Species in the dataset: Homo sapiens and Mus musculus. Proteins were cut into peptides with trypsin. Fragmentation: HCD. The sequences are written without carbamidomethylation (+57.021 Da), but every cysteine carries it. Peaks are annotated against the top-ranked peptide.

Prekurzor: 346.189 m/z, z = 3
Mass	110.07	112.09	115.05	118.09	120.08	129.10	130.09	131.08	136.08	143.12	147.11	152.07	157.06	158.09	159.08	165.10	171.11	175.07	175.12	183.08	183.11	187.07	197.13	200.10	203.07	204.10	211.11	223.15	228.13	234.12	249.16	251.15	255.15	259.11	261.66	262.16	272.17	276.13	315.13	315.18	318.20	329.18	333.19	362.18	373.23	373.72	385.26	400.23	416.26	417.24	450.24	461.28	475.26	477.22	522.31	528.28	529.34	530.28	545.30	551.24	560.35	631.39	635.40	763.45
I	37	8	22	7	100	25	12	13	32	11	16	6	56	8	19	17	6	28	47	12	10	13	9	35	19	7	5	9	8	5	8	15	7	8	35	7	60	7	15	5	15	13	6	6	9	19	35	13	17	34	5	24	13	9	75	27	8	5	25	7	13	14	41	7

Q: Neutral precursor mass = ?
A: 1035.545 Da, found by subtracting 1.00728 from the m/z and multiplying the difference by 3.

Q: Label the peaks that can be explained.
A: 175.12 y1 +R, 272.17 y2 +P, 385.26 y3 +I, 522.31 y4 +H, 261.66 y4++, 635.40 y5 +I, 318.20 y5++, 763.45 y6 +Q, 475.26 y8++ +DA, 203.07 b2 +SD, 158.09 y1-NH3, 255.15 y2-NH3, 373.72 y6-NH3++, 175.07 a2, 315.13 int. DAQ, 450.24 int. AQIH, 461.28 int. IHIP, 110.07 Imm-H, 112.09 Imm-R-NH3

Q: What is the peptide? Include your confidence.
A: SDAQIHIPR
Posterior probability: 0.99

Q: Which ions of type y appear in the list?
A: y1, y2, y3, y4, y5, y6 and y8.

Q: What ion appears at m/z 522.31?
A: m/z 522.31 represents y4, namely the last 4 residues (HIPR), charge 1+.